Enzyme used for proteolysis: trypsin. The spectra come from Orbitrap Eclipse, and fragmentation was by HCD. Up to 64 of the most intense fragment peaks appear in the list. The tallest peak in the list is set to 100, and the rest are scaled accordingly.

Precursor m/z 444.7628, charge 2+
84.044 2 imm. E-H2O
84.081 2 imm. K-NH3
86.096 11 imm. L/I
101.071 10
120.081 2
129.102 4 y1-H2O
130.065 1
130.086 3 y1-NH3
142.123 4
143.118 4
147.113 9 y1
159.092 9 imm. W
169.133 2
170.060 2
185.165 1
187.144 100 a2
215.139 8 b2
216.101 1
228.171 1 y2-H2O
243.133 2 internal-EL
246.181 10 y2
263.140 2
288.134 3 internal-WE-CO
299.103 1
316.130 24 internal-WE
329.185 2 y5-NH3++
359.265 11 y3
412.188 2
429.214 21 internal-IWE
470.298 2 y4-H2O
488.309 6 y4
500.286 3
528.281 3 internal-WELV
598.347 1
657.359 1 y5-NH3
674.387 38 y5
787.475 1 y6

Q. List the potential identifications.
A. TIWELVK
Certainty: 0.99

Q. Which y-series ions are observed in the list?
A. y1, y2, y3, y4, y5 and y6.